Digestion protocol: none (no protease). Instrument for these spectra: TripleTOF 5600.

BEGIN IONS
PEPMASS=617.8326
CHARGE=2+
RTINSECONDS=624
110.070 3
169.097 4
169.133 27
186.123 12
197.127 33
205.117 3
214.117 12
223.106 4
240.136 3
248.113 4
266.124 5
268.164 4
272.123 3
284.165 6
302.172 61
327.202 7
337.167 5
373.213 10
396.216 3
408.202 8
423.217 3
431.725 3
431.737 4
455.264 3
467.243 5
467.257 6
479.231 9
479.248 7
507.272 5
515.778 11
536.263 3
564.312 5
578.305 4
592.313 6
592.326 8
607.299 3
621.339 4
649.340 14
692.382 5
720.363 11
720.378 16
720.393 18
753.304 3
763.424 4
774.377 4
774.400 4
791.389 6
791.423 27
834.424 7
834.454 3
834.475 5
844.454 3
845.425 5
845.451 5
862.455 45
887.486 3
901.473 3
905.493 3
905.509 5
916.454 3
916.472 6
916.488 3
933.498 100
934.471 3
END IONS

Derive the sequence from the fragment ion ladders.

Precursor: m/z 617.8326; charge: 2+; neutral mass: 1233.651 Da.

y series from the C-terminal end, starting value H2O + H+ (19.018):
y ion 205.117: +186.099 = tentatively W, or S + V, order unknown
y ion 302.172: +97.055 = P
y ion 373.213: +71.041 = A
Remaining mass between the last y ion and MH+: 861.44 = residues not identified by this step

From the N-terminus, the b series, with one proton (1.007) as its origin:
b2 214.117: +213.110 = tentatively G + R, or N + V, order unknown
b3 327.202: +113.085 = L/I
b4 455.264: +128.062 = Q
b5 592.326: +137.062 = H
b6 649.340: +57.014 = G
b7 720.378: +71.038 = A
b8 791.423: +71.045 = A
b9 862.455: +71.032 = A
b10 933.498: +71.043 = A
Difference between MH+ less water and the last b ion: 283.15 = tentatively P + W, order unknown

Result: <213.110>LQHGAAAAP<186.099>, incomplete where a mass is shown. Read L as L or I.

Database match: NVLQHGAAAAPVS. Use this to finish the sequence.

213.110: NV, 213.111 by calculation
186.099: VS, 186.100 by calculation
Whole peptide: calculated 1233.647 Da, measured 1233.651.

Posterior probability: 99%
Interpreted peaks: 110.07: Imm-H; 169.10: internal-AP; 169.13: internal-PV-CO; 186.12: a(2); 197.13: internal-PV; 205.12: y(2); 214.12: b(2); 240.14: internal-AAP; 266.12: internal-QH; 268.16: internal-APV; 284.17: y(3)-H2O; 302.17: y(3); 327.20: b(3); 373.21: y(4); 396.22: b(8)²⁺; 423.22: b(9)-NH3²⁺; 431.73: b(9)²⁺; 455.26: b(4); 467.24: b(10)²⁺; 515.78: b(11)²⁺; 592.33: b(5); 649.34: b(6); 692.38: a(7); 720.38: b(7); 763.42: a(8); 774.40: b(8)-NH3; 791.42: b(8); 844.45: b(9)-H2O; 845.43: b(9)-NH3; 862.46: b(9); 905.49: a(10); 916.47: b(10)-NH3; 933.50: b(10)